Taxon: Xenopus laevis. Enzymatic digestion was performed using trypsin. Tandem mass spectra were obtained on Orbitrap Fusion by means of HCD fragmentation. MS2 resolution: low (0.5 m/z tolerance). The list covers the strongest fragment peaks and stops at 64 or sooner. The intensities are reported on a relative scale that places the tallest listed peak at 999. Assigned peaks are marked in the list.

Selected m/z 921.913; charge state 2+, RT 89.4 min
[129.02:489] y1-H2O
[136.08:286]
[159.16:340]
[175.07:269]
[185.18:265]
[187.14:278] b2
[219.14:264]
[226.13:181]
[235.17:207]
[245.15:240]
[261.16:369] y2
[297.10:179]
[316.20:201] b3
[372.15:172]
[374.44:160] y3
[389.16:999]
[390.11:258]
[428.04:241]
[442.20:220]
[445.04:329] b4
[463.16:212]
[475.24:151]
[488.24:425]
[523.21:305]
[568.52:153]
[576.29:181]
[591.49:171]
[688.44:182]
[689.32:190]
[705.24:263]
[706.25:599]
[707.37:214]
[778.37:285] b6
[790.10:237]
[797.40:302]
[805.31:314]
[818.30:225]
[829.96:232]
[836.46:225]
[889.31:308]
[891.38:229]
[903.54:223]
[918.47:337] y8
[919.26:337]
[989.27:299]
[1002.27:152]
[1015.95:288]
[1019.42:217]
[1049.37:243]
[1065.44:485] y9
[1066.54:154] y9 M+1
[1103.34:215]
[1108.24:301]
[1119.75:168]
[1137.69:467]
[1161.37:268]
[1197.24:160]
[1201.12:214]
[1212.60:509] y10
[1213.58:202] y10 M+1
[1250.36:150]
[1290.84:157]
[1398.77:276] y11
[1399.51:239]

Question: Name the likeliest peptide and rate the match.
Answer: DAEEWFFAQSEELNK
P(correct): 0.99